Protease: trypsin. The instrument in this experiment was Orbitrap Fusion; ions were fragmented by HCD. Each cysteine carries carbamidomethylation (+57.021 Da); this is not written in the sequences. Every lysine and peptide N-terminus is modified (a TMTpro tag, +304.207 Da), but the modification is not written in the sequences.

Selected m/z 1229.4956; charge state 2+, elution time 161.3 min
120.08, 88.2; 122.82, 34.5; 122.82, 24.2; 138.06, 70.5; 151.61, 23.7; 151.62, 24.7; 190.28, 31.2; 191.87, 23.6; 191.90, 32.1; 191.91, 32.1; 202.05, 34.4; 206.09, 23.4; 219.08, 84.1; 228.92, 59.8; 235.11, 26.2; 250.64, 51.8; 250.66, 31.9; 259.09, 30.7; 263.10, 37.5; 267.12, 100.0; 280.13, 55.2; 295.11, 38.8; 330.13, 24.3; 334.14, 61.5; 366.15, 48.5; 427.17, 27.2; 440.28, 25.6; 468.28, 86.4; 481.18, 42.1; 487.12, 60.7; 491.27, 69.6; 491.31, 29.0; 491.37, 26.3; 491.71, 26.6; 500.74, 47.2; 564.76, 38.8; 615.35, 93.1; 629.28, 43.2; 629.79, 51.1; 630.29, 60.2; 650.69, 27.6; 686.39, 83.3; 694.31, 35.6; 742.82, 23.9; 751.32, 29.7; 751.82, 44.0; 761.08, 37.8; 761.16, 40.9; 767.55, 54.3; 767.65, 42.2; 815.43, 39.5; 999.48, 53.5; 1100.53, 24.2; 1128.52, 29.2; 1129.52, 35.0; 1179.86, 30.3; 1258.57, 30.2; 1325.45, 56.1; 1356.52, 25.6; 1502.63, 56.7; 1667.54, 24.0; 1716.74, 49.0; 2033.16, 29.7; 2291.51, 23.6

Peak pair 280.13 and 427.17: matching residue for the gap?
The interval measures 147.04 and matches methionine (M) with oxidation, residue mass 147.04.

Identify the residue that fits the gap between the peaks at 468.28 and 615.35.
The gap amounts to 147.07; the matching residue is phenylalanine (F) at residue mass 147.07.

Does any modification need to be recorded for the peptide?
Yes, as follows: phosphorylation on S5 and oxidation on M15.

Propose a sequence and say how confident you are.
YFAES[+79.9663]DEEEDVDFAM[+15.9949]FN (secure)

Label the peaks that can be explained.
615.35  b2
120.08  imm. F
468.28  b1
686.39  b3
334.14  int DFA
280.13  y2
999.48  b6-H3PO4
366.15  int FAM[+15.9949]
481.18  y4-NH3
815.43  b4
263.10  y2-NH3
1129.52  b7-H3PO4 isotope
1128.52  b7-H3PO4
427.17  y3
440.28  a1
330.13  int DVD